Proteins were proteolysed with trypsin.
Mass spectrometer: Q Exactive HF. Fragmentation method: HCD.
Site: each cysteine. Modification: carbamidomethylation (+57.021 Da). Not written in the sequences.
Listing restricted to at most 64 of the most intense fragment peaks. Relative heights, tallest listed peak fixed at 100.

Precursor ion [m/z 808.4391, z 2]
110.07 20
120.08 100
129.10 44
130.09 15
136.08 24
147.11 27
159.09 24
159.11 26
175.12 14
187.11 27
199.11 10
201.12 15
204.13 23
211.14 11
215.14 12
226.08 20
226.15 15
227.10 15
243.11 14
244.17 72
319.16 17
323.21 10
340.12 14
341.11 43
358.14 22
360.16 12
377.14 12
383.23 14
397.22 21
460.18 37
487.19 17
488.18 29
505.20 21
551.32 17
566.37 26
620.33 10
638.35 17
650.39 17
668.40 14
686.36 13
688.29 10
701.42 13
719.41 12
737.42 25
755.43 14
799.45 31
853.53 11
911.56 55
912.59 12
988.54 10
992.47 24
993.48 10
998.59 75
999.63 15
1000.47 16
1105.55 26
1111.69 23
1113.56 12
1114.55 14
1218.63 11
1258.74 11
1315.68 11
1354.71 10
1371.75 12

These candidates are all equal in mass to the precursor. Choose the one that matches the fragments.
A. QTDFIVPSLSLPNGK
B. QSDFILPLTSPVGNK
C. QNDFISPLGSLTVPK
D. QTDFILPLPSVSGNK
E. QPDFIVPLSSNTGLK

Which one? C, QNDFISPLGSLTVPK.

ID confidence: 0.99
Fragment ions: F immonium at 120.08 | y10 at 998.59 | y2 at 244.17 | y9 at 911.56 | y1-H2O at 129.10 | b3-NH3 at 341.11 | b4-NH3 at 488.18 | y1 at 147.11 | y11 at 1111.69 | b3 at 358.14 | b4 at 505.20 | b2-NH3 at 226.08 | b4-H2O at 487.19 | y2-H2O at 226.15 | y1-NH3 at 130.09 | internal-IS at 201.12 | b2 at 243.11 | b3-H2O at 340.12 | y7 at 701.42 | internal-LT at 215.14 | internal-NDF at 377.14 | y12 at 1258.74 | internal-PL at 211.14 | b6-NH3 at 688.29 | b13-H2O at 1354.71